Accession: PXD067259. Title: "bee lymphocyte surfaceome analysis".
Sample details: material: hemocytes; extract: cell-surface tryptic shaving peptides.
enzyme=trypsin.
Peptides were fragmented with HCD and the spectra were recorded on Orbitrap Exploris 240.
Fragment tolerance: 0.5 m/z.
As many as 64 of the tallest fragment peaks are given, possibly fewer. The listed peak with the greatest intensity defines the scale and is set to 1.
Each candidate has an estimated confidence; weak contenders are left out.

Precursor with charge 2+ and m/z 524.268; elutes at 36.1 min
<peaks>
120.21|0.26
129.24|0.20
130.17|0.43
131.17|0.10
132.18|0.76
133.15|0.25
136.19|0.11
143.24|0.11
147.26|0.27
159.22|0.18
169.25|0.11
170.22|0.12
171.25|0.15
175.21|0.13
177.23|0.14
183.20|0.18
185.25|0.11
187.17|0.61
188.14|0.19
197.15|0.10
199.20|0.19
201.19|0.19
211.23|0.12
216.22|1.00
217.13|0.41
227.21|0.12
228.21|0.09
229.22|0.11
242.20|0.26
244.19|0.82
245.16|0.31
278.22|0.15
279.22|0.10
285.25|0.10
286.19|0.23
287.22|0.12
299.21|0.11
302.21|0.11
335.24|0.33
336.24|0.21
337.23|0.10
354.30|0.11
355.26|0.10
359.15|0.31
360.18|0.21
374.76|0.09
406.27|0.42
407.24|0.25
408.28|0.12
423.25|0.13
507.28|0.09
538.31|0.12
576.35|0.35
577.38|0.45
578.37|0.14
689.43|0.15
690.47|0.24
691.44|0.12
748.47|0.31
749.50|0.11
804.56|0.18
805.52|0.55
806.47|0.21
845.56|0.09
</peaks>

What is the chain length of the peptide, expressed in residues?
The peptide has 10 residues.

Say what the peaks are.
- y1, 147.26
- y2, 278.22
- y3, 335.24
- y4, 406.27
- y6, 576.35
- y7, 689.43
- y8, 804.56
- b2, 244.19
- b3, 359.15
- y1-NH3, 130.17
- a2, 216.22
- imm(W), 159.22

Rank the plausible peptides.
GWDIGIAGMK
Confidence: 0.99
Lower-ranked matches: none

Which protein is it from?
peptidylprolyl isomerase (LOC725976, A0A7M7INY7), residues 305 to 314.

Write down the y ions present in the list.
y1, y2, y3, y4, y6, y7 and y8.

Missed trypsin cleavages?
Missed sites: 0.